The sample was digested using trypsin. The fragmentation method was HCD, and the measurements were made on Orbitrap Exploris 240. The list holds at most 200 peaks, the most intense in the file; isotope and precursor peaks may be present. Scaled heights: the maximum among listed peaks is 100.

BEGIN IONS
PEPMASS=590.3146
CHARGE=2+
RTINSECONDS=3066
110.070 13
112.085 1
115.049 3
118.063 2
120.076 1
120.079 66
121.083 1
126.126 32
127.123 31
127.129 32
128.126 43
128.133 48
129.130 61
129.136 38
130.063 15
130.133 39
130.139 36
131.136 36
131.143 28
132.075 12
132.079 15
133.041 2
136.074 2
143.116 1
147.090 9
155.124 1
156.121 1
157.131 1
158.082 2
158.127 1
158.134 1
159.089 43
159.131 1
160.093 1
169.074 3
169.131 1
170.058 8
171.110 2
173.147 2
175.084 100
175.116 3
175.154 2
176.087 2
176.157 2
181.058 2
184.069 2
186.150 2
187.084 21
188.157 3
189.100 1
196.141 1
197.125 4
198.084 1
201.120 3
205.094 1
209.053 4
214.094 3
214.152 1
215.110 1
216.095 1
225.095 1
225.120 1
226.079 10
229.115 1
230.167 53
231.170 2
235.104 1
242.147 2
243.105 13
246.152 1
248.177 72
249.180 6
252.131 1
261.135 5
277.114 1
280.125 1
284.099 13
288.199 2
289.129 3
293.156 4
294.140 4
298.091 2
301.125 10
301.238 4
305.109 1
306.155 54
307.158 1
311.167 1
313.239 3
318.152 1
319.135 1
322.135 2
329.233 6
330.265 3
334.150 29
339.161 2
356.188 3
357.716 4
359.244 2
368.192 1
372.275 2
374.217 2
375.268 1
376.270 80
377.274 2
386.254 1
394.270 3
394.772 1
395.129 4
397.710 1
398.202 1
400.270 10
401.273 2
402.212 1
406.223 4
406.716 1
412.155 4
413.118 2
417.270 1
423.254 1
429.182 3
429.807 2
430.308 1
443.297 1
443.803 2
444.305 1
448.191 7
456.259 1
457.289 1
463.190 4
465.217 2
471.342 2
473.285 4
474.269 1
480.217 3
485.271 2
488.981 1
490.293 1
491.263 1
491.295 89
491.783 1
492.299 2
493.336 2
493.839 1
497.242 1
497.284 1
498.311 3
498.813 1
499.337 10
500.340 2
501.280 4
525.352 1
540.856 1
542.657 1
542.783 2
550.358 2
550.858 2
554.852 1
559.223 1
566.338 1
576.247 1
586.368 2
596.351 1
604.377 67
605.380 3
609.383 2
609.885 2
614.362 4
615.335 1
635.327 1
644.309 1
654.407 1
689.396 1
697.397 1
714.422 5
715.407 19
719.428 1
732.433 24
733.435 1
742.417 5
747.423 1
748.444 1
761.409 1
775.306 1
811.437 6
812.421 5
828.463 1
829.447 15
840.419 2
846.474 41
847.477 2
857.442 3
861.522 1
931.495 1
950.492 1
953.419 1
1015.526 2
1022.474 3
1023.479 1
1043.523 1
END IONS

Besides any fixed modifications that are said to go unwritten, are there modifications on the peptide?
Yes, the peptide carries a TMT 6/10/11-plex tag on K7.

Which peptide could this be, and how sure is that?
FWNQLDK(tmt), probability 98%

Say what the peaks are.
Imm-F	120.08
Imm-F M+1	121.08
reporter	126.13
reporter	127.12
reporter	127.13
reporter	128.13
reporter	128.13
reporter	129.13
reporter	129.14
reporter	130.13
reporter	130.14
reporter	131.14
reporter	131.14
Imm-W	159.09
Imm-W M+1	160.09
int(LD-CO)	201.12
int(QL-CO)	214.15
int(NQ-CO)	215.11
int(LD)	229.12
intact tag	230.17
intact tag M+1	231.17
int(QL)	242.15
int(NQ)	243.11
int(WN)	301.13
a2	306.16
a2 M+1	307.16
b2	334.15
int(NQL)	356.19
y4-H2O^2	357.72
y1-NH3	359.24
y1	376.27
y1 M+1	377.27
int(WNQ)	429.18
b3	448.19
y2-H2O	473.29
y2-NH3	474.27
y2	491.30
y2 M+1	492.30
b4-NH3	559.22
b4	576.25
y3-H2O	586.37
y3	604.38
y3 M+1	605.38
y4-H2O	714.42
y4-NH3	715.41
y4	732.43
y4 M+1	733.44
y5-H2O	828.46
y5-NH3	829.45
y5	846.47
y5 M+1	847.48
y6-NH3	1015.53

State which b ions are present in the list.
b2, b3 and b4.

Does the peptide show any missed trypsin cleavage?
No missed sites.

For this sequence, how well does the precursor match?
The m/z should be 590.3216 in theory, so the error is -11.9 ppm.